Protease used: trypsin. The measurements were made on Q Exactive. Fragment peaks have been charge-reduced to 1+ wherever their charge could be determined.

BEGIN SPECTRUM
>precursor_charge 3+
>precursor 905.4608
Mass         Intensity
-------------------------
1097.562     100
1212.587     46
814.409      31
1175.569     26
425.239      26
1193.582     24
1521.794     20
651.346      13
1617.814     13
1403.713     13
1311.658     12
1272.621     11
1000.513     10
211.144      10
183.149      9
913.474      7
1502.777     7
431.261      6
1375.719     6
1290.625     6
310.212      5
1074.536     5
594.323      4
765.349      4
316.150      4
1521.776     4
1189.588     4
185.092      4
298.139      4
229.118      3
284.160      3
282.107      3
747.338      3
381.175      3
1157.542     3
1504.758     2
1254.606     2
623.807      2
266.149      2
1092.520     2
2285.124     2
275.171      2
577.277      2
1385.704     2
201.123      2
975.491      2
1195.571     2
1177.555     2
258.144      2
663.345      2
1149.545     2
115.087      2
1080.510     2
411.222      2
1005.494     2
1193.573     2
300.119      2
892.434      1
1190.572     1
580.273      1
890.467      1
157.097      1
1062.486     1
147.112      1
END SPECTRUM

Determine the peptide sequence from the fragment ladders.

A neutral mass of 2713.361 Da follows from the precursor at m/z 905.4608 with charge 3+.

y ions read from the C-terminal end; the starting point is water plus a proton (19.018):
y1 147.112: +128.094 = K
y2 275.171: +128.059 = Q
y? 431.261: +156.090 = a gap, perhaps R, or G + V
y? 594.323: +163.062 = Y
y? 651.346: +57.023 = G
y? 814.409: +163.063 = Y
y? 913.474: +99.065 = V
y? 1000.513: +87.039 = S
y? 1097.562: +97.049 = P
y? 1212.587: +115.025 = D
y? 1311.658: +99.071 = V
y? 1521.794: +210.136 = a gap, perhaps L/I + P
What is left from the last y ion to MH+: 1192.57 = a gap (residues unknown)

Start at 1.007 (a proton) and follow the b series from the N-terminus:
b2 229.118: +228.111 = a gap, perhaps D + L/I, or E + V, or M + P
b3 316.150: +87.032 = S
b? 663.345: +347.195 = a gap (residues unknown)
b? 890.467: +227.122 = a gap, perhaps A + R, or L/I + N, or Q + V
b? 1005.494: +115.027 = maybe D
b? 1092.520: +87.026 = S
b? 1193.582: +101.062 = T
b? 1290.625: +97.043 = P
b? 1403.713: +113.088 = L/I
b? 1502.777: +99.064 = V
b? 1617.814: +115.037 = D

Sequence with mass gaps: <gap 228.111>S<gap 347.195><gap 227.122><gap 115.027>STPLVDPSVYGY<gap 156.090>QK. Read L as L or I.

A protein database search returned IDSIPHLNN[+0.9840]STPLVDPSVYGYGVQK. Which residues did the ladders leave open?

ID weighs 228.111, for the gap of 228.111.
IPH weighs 347.196, for the gap of 347.195.
LN weighs 227.127, for the gap of 227.122.
N[+0.9840] weighs 115.027, for the gap of 115.027.
GV weighs 156.090, for the gap of 156.090.
The whole peptide comes to 2713.360 Da, against 2713.361 measured.

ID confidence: fairly high
Other contenders: IDSIPHLN[+0.9840]NSTPLVDPSVYGYGVQK, very low
Assigned peaks under the best match: y10 = 1097.562; y11 = 1212.587; y7 = 814.409; b11-H2O = 1175.569; internal-PLVD = 425.239; b11 = 1193.582; y14 = 1521.794; y6 = 651.346; b15 = 1617.814; b13 = 1403.713; y12 = 1311.658; b12-H2O = 1272.621; y9 = 1000.513; internal-IP = 211.144; internal-IP-CO = 183.149; y8 = 913.474; b14 = 1502.777; y4 = 431.261; a13 = 1375.719; b12 = 1290.625; internal-PLV = 310.212; y5 = 594.323; b3 = 316.150; internal-PS = 185.092; b3-H2O = 298.139; b2 = 229.118; internal-PSV = 284.160; internal-DPS-H2O = 282.107; y14-NH3 = 1504.758; internal-PSV-H2O = 266.149; b10 = 1092.520; y2 = 275.171; b13-H2O = 1385.704; a2 = 201.123; y11-NH3 = 1195.571; y2-NH3 = 258.144; b6 = 663.345; b4-H2O = 411.222; b9 = 1005.494; internal-DPS = 300.119; b8 = 890.467; internal-GV = 157.097; y1 = 147.112